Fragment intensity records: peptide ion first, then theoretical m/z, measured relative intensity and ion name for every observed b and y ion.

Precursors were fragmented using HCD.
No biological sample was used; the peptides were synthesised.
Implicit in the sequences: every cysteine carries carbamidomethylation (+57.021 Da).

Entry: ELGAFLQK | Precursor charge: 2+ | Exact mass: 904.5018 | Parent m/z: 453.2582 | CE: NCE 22
mass/charge	INTENSITY	label
147.113	23	y1+
243.134	15	b2+
268.166	5	y4++
275.171	18	y2+
300.155	1	b3+
303.684	3	y5++
332.195	23	y6++
388.255	35	y3+
388.737	6	y7++
535.324	100	y4+
606.361	11	y5+
663.382	100	y6+
776.466	2	y7+

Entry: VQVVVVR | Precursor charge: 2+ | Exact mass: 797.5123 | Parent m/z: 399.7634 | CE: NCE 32
mass/charge	INTENSITY	label
175.119	27	y1+
228.134	35	b2+
236.666	2	y4++
274.187	7	y2+
327.203	4	b3+
373.256	15	y3+
472.324	42	y4+
571.393	100	y5+
699.451	19	y6+

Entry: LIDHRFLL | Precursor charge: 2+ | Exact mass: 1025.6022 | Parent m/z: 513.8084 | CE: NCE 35
mass/charge	INTENSITY	label
132.102	19	y1+
227.175	11	b2+
245.186	6	y2+
318.185	8	b5++
342.202	6	b3+
343.211	15	y5++
391.719	20	b6++
400.724	26	y6++
448.261	11	b7++
457.266	29	y7++
548.355	16	y4+
635.362	7	b5+
685.414	100	y5+
782.431	16	b6+
800.441	98	y6+
895.515	3	b7+
913.525	20	y7+

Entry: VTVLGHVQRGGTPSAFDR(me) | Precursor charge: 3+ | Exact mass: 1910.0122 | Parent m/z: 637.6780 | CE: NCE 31
mass/charge	INTENSITY	label
189.135	22	y1+
201.123	27	b2+
226.119	3	y3++
300.192	8	b3+
353.680	5	y6++
451.230	2	y3+
539.275	5	y10++
603.305	12	y11++
609.299	6	y5+
652.839	17	y12++
706.352	9	y6+
721.368	29	y13++
749.879	100	y14++
806.421	88	y15++
807.400	5	y7+
855.955	48	y16++
906.479	20	y17++
921.442	3	y9+

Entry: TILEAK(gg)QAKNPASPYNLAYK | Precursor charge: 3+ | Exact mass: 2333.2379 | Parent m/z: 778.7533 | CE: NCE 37
mass/charge	INTENSITY	label
147.113	16	y1+
215.139	100	b2+
310.176	34	y2+
328.223	11	b3+
381.213	22	y3+
434.732	7	y7++
457.266	5	b4+
478.248	2	y8++
494.297	13	y4+
528.303	2	b5+
562.293	4	y10++
608.340	14	y5+
619.314	2	y11++
683.362	1	y12++
770.441	5	b6+
771.404	10	y6+
868.456	55	y7+
903.979	3	y15++
939.497	10	y16++
955.488	39	y8+
969.536	3	b8+
1004.018	3	y17++
1026.526	11	y9+
1060.560	6	y18++
1094.573	2	b19++
1123.578	47	y10+
1211.674	3	b10+
1237.621	13	y11+
1365.716	5	y12+
1436.753	6	y13+